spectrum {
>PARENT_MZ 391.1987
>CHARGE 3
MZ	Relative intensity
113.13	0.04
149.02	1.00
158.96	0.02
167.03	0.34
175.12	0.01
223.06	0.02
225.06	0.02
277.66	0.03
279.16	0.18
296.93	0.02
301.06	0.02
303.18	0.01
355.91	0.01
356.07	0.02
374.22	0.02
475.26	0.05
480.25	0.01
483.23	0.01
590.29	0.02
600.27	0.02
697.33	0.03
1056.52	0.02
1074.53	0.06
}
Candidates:
  PDRNVDTAQR (very likely)
Formula: C46H78N18O18; Precursor mass error: +0.1 ppm; Bond coverage: 8 of 9; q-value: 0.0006; Measured neutral mass: 1170.574 Da; Specificity: one end was not made by the enzyme
Fragment assignments:
175.12  y1+
303.18  y2+
374.22  y3+
475.26  y4+
480.25  y8++
483.23  b4+
590.29  y5+
697.33  b6+
1056.52  y9-H2O+
1074.53  y9+

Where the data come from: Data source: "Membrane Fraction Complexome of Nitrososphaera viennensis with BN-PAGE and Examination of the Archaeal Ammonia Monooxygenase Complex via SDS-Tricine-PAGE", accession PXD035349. Origin (species): Nitrososphaera viennensis EN76. The sample was digested using trypsin. Instrument for these spectra: Q Exactive HF. Where isotope peaks gave a fragment's charge, it was converted to its singly charged m/z.